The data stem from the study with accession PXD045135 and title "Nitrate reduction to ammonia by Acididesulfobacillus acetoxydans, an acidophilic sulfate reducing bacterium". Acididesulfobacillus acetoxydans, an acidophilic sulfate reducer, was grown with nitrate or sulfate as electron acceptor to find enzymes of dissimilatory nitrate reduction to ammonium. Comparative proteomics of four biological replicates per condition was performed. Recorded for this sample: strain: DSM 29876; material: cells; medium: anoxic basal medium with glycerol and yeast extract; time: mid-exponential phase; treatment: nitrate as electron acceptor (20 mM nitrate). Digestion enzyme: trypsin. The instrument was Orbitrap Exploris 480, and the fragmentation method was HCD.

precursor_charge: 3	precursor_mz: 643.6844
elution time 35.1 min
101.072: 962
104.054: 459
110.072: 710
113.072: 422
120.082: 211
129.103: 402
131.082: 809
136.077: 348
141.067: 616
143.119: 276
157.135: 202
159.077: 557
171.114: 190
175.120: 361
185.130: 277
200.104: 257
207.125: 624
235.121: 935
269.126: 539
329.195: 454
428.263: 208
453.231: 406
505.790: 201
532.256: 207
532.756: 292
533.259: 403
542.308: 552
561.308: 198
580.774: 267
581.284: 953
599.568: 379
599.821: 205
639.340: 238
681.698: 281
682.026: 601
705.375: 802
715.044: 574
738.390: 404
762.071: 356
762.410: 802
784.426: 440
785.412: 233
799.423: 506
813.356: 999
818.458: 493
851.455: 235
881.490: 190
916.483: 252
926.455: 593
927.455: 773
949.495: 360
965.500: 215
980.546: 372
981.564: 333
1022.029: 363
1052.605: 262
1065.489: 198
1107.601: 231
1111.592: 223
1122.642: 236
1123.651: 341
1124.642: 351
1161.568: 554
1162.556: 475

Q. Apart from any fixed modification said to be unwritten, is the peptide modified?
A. No modifications to list.

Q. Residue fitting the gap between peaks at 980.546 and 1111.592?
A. Taking the difference yields 131.046, in agreement with methionine (M), residue mass 131.040.

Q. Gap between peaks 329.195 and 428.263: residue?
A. Gap 99.068: valine (V), residue mass 99.068.

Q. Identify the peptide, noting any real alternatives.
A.
1. ALAQATDLPVMLYNVPGR (prob. 0.99)

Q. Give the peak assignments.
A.
  101.072 Q immonium
  104.054 M immonium
  136.077 Y immonium
  157.135 a2
  175.120 y1
  185.130 b2
  329.195 y3
  428.263 y4
  542.308 y5
  705.375 y6
  784.426 b8
  818.458 y7
  881.490 b9
  949.495 y8
  980.546 b10
  1111.592 b11

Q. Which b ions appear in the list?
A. b2, b8, b9, b10 and b11.

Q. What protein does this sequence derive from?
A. 4-hydroxy-tetrahydrodipicolinate synthase (dapA, A0A8S0X6H2), residues 125 to 142.

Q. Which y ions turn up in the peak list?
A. y1, y3, y4, y5, y6, y7 and y8.